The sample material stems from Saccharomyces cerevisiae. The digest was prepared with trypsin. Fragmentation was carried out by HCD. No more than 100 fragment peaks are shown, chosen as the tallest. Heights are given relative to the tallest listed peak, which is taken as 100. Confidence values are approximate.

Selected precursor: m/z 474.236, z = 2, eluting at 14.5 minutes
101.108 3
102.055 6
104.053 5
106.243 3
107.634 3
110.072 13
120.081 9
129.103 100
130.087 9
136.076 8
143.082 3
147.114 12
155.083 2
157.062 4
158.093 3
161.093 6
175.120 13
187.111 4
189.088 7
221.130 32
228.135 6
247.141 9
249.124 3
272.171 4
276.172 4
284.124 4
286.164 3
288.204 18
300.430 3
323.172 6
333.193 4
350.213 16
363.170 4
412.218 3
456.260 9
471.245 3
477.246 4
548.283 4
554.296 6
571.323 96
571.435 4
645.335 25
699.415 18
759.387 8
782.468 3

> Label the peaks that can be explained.
y1+ at 147.11 | y2+ at 333.19 | y4+ at 477.25 | y5+ at 548.28 | y6+ at 645.34 | y6++ at 323.17 | y7+ at 759.39 | b2+ at 189.09 | y1-H2O+ at 129.10 | y1-NH3+ at 130.09 | a2+ at 161.09 | Imm-K at 101.11

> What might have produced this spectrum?
TSNPAGSWK
Conf.: 0.99
Next best: n/a

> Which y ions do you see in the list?
y1, y2, y4, y5, y6 and y7.

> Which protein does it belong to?
Small ribosomal subunit protein mS23 (RSM25, P40496), residues 235 to 243.

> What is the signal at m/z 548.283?
Assignment for m/z 548.283: y5+, i.e. the last 5 residues (AGSWK), charge 1+.

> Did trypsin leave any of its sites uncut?
None.